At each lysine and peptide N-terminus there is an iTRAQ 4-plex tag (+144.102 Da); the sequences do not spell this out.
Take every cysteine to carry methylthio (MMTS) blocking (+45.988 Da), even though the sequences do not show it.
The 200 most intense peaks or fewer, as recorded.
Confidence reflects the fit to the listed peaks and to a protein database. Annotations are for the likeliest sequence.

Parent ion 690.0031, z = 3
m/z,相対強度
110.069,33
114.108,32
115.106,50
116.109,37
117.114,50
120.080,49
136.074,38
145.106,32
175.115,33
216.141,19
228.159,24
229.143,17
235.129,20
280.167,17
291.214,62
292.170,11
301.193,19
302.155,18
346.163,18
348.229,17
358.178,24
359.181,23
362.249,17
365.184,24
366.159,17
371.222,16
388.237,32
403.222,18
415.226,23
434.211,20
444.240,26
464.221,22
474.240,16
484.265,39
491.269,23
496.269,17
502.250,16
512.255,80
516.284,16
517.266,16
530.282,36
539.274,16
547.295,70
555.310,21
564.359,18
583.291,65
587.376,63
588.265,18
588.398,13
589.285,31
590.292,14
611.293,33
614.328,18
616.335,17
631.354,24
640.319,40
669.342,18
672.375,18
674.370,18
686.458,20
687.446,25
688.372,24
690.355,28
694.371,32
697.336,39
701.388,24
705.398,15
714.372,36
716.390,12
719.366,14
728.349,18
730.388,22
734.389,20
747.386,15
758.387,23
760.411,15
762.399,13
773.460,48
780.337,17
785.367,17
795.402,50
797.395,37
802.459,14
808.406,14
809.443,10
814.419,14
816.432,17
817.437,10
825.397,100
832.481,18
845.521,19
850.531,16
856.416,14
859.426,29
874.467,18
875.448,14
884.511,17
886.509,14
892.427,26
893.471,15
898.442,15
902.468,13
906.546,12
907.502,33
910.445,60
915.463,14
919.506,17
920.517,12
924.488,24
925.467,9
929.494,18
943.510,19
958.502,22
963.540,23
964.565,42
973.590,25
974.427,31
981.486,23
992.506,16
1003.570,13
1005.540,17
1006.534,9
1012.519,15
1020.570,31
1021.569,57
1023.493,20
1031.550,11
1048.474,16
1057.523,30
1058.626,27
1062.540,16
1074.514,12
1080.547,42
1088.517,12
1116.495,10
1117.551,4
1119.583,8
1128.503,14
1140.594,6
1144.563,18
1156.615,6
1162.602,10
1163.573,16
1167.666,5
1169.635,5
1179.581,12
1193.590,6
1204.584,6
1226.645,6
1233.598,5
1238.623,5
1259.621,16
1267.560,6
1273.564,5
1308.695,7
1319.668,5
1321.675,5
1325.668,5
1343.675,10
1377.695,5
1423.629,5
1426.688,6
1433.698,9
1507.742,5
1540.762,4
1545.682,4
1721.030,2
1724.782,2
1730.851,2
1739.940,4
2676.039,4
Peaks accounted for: 175.115 y1 | 464.221 y4 | 611.293 y5 | 859.426 y7 | 974.427 y8 | 1144.563 y10 | 512.255 b3 | 583.291 b4 | 640.319 b5 | 697.336 b6 | 825.397 b7 | 924.488 b8 | 981.486 b9 | 547.295 y5-CH4SO | 1080.547 y10-CH4SO | 484.265 a3 | 669.342 a6 | 120.080 Imm-F | 136.074 Imm-Y | 114.108 tag reporter | 115.106 tag reporter | 116.109 tag reporter | 117.114 tag reporter
Top hit: YGFAGGQVGLDTFFAM[+15.9949]AR
Probability: 99%
Also possible: -
PTMs: oxidation on M16
Chemical formula: C92[13C]3H138N23[15N]O26S
Monoisotopic mass: 2067.0006 Da
Precursor error: -6.3 ppm
Intensity explained: 27%
Backbone bonds with an ion: 12 of 17
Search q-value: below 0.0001
Protein: 5-methyltetrahydropteroyltriglutamate--homocysteine methyltransferase (metE, B5ELU7)
Location: 83-100
Taxon: Acidithiobacillus ferrooxidans
Residues whose order the peaks leave open: Y1-F3, T12-F13, A15-A17

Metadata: organism=Acidithiobacillus ferrooxidans ATCC 53993. Proteins were cut into peptides with trypsin. For these measurements the instrument was TripleTOF 5600.